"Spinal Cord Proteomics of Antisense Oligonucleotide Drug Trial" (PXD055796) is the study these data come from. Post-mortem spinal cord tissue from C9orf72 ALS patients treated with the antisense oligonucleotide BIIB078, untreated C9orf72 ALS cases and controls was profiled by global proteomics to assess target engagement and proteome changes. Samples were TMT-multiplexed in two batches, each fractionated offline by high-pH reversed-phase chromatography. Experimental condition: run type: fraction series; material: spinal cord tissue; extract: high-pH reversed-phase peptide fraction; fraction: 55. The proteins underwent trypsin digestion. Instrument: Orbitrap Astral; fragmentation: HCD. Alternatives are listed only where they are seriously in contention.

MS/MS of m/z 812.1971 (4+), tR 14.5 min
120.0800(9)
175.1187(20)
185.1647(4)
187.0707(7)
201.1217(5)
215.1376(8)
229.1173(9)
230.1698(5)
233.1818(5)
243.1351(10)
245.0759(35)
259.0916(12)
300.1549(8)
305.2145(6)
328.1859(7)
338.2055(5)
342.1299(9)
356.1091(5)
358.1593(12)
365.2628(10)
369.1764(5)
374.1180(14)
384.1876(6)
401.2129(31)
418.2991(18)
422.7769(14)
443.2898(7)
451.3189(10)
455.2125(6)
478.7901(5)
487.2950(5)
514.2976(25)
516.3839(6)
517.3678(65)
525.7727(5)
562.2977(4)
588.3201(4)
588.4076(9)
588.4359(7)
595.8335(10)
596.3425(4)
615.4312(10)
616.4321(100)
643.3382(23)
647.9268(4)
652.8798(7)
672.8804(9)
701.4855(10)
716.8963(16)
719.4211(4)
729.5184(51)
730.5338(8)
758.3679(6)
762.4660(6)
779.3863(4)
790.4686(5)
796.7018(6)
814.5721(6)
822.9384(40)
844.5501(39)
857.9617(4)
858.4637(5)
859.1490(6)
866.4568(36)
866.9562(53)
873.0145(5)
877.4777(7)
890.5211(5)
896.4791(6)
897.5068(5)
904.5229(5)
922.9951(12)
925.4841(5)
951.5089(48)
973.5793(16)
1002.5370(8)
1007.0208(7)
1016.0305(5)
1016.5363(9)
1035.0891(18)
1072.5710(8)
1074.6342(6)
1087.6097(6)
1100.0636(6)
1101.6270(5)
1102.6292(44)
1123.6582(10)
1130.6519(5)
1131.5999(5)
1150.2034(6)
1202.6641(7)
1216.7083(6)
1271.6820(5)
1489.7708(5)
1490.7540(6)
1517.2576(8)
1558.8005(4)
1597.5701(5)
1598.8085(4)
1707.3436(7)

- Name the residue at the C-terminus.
  R (arginine).

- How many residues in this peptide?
  Residues: 23.

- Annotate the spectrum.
  y1 175.1187
y3 401.2129
y4 514.2976
y5 643.3382
y6 758.3679
y7++ 595.8335
y9++ 716.8963
y11++ 822.9384
y12++ 866.4568
y13++ 922.9951
y14++ 951.5089
y15++ 1016.0305
y16++ 1072.5710
b1 418.2991
b2 517.3678
b3 616.4321
b4 729.5184
b5 844.5501
b6 973.5793
b7 1102.6292
y3-NH3 384.1876
y15-H2O++ 1007.0208
a3 588.4359
a7 1074.6342
internal-EG 187.0707
internal-IS 201.1217
internal-EL-CO 215.1376
internal-LD 229.1173
internal-EL 243.1351
internal-DE 245.0759
internal-EE 259.0916
internal-LEG 300.1549
internal-VLD 328.1859
internal-PDE 342.1299
internal-DEE-H2O 356.1091
internal-LDE 358.1593
internal-DEE 374.1180
internal-PDEL 455.2125
internal-PDELK(+304.21)D 1002.5370
cleaved tag 305.2145
y12++ iso1 866.9562
y15++ iso1 1016.5363

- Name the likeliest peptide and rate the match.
  1) (+304.21)-LVVLDEELEGISPDELK(+304.21)DELPER 99%

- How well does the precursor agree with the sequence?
  The m/z should be 812.1967 in theory, so the error is +0.5 ppm.